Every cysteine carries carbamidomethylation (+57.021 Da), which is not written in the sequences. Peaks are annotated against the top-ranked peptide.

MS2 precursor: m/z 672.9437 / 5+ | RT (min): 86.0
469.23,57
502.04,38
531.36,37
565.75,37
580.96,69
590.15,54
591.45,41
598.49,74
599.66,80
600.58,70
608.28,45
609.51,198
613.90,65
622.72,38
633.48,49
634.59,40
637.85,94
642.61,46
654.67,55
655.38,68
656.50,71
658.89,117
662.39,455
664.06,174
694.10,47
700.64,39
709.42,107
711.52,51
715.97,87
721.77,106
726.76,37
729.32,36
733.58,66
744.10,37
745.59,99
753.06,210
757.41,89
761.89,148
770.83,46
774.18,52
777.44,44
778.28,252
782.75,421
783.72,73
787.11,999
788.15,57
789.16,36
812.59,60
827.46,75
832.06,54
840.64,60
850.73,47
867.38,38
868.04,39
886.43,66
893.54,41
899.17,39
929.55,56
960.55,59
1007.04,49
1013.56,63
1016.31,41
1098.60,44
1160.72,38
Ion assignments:
531.36 → y4
609.51 → y10++
753.06 → y13++
832.06 → y15++
721.77 → y20+++
745.59 → y21+++
1013.56 → b9
787.11 → b23+++
709.42 → y12++ or b21-H2O+++
Rank 1: SETIRPELSNASDKVASASSLSQDEVKELNR
Confidence: 99%
Mods: none
Calculated monoisotopic mass: 3359.6805 Da

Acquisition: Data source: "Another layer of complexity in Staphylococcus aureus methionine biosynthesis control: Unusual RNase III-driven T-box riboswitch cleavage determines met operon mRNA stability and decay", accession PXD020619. The biological material was derived from Staphylococcus aureus subsp. aureus str. Newman. Digestion of the proteins employed trypsin. Method used for fragmentation: CID. Fragment masses are of low resolution, good to about 0.5 m/z.